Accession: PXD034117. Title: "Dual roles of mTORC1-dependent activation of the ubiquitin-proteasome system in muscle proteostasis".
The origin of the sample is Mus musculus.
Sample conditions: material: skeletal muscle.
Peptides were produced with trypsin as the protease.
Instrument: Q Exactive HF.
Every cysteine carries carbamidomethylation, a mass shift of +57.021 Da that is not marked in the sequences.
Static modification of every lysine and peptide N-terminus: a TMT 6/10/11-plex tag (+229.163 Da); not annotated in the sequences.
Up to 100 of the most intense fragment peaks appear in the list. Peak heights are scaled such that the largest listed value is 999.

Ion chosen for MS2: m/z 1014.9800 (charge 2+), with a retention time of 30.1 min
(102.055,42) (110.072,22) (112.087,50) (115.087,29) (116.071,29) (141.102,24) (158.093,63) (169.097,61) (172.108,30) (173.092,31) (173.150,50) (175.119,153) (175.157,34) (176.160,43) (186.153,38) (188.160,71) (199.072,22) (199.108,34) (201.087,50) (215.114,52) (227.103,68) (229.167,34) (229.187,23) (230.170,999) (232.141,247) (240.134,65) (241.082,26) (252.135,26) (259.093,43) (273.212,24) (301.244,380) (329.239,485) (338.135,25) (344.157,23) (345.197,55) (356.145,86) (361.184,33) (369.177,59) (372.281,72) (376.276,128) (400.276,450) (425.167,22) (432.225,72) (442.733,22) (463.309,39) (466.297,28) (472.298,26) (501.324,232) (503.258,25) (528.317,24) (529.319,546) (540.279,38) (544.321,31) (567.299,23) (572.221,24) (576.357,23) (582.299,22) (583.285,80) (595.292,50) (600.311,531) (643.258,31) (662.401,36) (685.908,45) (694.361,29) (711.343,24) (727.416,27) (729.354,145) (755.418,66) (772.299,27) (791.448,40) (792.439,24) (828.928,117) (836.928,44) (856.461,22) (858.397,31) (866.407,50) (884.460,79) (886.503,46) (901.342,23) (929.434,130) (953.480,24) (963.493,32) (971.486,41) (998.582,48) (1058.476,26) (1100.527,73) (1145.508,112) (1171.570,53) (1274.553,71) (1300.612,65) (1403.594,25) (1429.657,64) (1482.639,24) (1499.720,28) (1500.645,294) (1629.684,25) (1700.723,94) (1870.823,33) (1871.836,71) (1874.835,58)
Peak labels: y1 175.119; y2 232.141; y3 361.184; y4 432.225; y5 503.258; y6 600.311; y7 729.354; y8 858.397; y9 929.434; y10 1058.476; y11 1145.508; y12 1274.553; y13 1403.594; y14 1500.645; y15 1629.684; y16 1700.723; b1 329.239; b2 400.276; b3 529.319; b5 755.418; b6 884.460; b7 971.486; b8 1100.527; b9 1171.570; b10 1300.612; b11 1429.657; y1-NH3 158.093; y2-NH3 215.114; y3-NH3 344.157; y6-H2O 582.299; y6-NH3 583.285; y7-H2O 711.343; y14-H2O 1482.639; b7-H2O 953.480; a1 301.244; a2 372.281; a3 501.324; a5 727.416; a6 856.461; int PA-CO 141.102; int PA 169.097; int AE-CO 173.092; int EP-CO 199.108; int AE 201.087; int EP 227.103; int PAA 240.134; int EE-H2O 241.082; int EE 259.093; int EPE-H2O 338.135; int EPE 356.145; int EPAA 369.177; int PEESE 572.221; int PEESEA 643.258; Imm-E 102.055; Imm-R-NH3 112.087; intact tag 230.170
Best match: VAEPEESEAEEPAAEGR
Assignment confidence: highly likely, 90%
Other possibilities: none in contention
Mods: only the fixed ones | Molecular formula: C81[13C]4H134N21[15N]O35 | Calculated monoisotopic mass: 2027.9486 Da | Precursor error: -1.6 ppm | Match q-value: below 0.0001 | Protein: Matrix-remodeling-associated protein 7 (Mxra7, Q9CZH7) | Residues: 73-89 | Neutral mass: 2027.945 Da